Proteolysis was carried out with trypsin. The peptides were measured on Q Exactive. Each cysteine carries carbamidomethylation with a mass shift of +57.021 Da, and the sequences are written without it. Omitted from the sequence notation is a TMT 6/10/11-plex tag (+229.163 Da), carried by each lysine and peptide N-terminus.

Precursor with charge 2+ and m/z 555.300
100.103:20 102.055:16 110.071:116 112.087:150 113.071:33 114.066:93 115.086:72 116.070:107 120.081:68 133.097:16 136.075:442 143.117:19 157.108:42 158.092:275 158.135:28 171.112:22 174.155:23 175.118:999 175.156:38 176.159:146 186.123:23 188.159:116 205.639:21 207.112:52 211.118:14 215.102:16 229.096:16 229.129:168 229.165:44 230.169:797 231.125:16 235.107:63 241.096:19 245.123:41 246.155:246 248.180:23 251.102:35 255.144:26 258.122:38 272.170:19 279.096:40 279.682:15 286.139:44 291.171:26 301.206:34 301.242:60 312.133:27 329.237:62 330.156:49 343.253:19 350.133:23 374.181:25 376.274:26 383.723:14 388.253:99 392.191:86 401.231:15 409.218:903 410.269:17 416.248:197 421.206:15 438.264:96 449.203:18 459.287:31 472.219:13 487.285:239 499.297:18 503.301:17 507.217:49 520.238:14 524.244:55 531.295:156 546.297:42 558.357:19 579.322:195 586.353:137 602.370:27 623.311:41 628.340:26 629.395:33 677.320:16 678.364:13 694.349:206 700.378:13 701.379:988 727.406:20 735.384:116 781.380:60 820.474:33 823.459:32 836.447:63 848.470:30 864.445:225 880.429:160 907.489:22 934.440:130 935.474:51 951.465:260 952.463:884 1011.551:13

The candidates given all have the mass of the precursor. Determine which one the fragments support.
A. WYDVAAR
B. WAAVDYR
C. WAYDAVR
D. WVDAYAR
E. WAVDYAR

E - WAVDYAR. Tally of matched b and y ions: 8 for A, 6 for B, 6 for C, 8 for D and 12 for E.

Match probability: 99%
Peaks accounted for:
ion	m/z
y1 +R	175.118
y2 +A	246.155
y3 +Y	409.218
y4 +D	524.244
y5 +V	623.311
y6 +A	694.349
b1 +W	416.248
b2 +A	487.285
b3 +V	586.353
b4 +D	701.379
b5 +Y	864.445
b6 +A	935.474
y1-18	157.108
y1-17	158.092
y2-17	229.129
y3-17	392.191
y4-17	507.217
y6-17	677.320
a1	388.253
a2	459.287
a3	558.357
a5	836.447
a6	907.489
precursor-18^2	546.297
internal AV-28	143.117
internal AV	171.112
internal YA-28	207.112
internal VD	215.102
internal YA	235.107
internal DY-28	251.102
internal DY	279.096
internal AVD	286.139
internal DYA	350.133
internal AVDY	449.203
imm. R-17	112.087
imm. Y	136.075
cleaved tag	230.169